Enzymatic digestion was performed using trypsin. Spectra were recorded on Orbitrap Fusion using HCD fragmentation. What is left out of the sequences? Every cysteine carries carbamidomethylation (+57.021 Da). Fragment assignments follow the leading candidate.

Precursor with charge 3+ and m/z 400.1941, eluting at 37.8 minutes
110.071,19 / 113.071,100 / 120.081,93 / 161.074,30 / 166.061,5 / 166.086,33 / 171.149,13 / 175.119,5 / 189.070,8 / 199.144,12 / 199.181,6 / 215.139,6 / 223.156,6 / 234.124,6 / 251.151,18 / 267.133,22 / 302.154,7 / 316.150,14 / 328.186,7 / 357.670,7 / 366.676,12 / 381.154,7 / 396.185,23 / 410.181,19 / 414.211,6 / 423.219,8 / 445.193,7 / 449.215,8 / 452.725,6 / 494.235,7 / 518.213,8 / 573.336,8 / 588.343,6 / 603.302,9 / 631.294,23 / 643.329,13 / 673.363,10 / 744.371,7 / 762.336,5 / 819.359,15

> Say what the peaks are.
166.086 -> y1 +F, 267.133 -> y2 +T, 449.215 -> y7²⁺, 189.070 -> b2 +GM, 302.154 -> b3 +L, 819.359 -> b7, 410.181 -> b7²⁺, 161.074 -> a2, 215.139 -> internal IT, 223.156 -> internal LH-CO, 251.151 -> internal LH, 381.154 -> internal HQD, 494.235 -> internal LHQD, 518.213 -> internal HQDH, 110.071 -> imm H, 120.081 -> imm F

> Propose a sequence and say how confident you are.
GMLHQDHITF
Reliability: 98%

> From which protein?
Cytoplasmic dynein 1 heavy chain 1 (Dync1h1, P38650), residues 3872 to 3881 (not unique: other genes encoding it, 1).

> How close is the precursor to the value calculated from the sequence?
Since the calculated m/z is 400.1940, the error works out to +0.3 ppm.